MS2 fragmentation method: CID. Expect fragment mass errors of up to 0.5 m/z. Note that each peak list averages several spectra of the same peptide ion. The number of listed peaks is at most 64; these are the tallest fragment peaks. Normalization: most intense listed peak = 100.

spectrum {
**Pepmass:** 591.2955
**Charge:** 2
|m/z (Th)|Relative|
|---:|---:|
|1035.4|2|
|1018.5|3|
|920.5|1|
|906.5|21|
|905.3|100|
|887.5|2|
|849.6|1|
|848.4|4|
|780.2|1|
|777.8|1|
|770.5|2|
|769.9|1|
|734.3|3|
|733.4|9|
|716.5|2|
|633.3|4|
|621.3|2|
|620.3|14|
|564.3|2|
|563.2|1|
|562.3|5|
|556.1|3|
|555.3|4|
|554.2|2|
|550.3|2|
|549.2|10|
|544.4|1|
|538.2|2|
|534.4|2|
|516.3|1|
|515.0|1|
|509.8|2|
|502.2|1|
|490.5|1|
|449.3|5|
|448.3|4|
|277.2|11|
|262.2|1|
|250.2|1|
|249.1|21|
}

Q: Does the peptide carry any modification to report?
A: No, none.

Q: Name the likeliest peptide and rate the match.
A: YLGDLATWDK (firm)

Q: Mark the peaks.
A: y3 (448.3), y4 (549.2), y5 (620.3), y6 (733.4), y7 (848.4), y8 (905.3), y9 (1018.5), b2 (277.2), b4 (449.3), b5 (562.3), b6 (633.3), y8-H2O (887.5), a2 (249.1), a5 (534.4), y4 isotope (550.3), b5 isotope (563.2), y5 isotope (621.3), y7 isotope (849.6)

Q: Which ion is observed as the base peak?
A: The ion at m/z 905.3 is y8, corresponding to the last 8 residues (GDLATWDK), charge 1+.

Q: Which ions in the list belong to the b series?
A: b2, b4, b5 and b6.